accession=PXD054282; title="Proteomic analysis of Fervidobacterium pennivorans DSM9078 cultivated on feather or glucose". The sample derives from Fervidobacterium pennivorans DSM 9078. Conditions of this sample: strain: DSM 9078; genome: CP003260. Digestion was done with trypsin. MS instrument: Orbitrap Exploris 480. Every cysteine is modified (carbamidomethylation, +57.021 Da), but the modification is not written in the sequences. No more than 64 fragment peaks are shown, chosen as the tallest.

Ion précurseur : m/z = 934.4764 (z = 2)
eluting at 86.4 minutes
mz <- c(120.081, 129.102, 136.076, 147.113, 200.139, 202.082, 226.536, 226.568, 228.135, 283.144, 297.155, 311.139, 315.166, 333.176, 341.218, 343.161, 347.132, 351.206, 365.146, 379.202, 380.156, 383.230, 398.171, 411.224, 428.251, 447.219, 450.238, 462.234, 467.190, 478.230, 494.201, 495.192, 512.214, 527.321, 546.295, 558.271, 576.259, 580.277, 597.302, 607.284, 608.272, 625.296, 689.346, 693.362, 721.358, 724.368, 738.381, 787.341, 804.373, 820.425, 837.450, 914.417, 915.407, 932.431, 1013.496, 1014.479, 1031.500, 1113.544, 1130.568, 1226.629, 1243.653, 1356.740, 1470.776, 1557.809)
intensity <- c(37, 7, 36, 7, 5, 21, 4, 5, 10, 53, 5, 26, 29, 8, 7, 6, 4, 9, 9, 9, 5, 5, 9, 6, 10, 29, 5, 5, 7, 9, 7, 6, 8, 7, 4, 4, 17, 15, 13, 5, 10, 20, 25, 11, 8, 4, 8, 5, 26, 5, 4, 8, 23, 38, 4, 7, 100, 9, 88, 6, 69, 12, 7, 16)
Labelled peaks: 147.113 [y_1 +K], 333.176 [y_3 +GE], 447.219 [y_4 +N], 576.259 [y_5 +E], 689.346 [y_6 +L], 804.373 [y_7 +D], 932.431 [y_8 +Q], 1031.500 [y_9 +V], 1130.568 [y_10 +V], 1243.653 [y_11 +L], 1356.740 [y_12 +L], 1470.776 [y_13 +N], 1557.809 [y_14 +S], 311.139 [b_2 +FY], 398.171 [b_3 +S], 512.214 [b_4 +N], 625.296 [b_5 +L], 738.381 [b_6 +L], 837.450 [b_7 +V], 129.102 [y_1-H2O], 315.166 [y_3-H2O], 787.341 [y_7-NH3], 914.417 [y_8-H2O], 915.407 [y_8-NH3], 1013.496 [y_9-H2O], 1014.479 [y_9-NH3], 1113.544 [y_10-NH3], 1226.629 [y_11-NH3], 380.156 [b_3-H2O], 494.201 [b_4-H2O], 495.192 [b_4-NH3], 607.284 [b_5-H2O], 608.272 [b_5-NH3], 721.358 [b_6-NH3], 820.425 [b_7-NH3], 283.144 [a_2], 597.302 [a_5], 200.139 [int(NL-CO)], 202.082 [int(SN)], 228.135 [int(NL)], 341.218 [int(NLL)], 343.161 [int(VQD)], 347.132 [int(YSN-H2O)], 365.146 [int(YSN)], 428.251 [int(SNLL)], 478.230 [int(YSNL)], 120.081 [imm(F)], 136.076 [imm(Y)]
Sequence: FYSNLLVVQDLENGEK
Probability: 0.99
Modified residues: none
Calculated mass: 1866.9363 Da
Intensity explained: 89%
Backbone bonds with an ion: 13 of 15
Protein: Small ribosomal subunit biogenesis GTPase RsgA (rsgA, H9UEP7)
Protein positions: 13-28
Precursor neutral mass: 1866.938 Da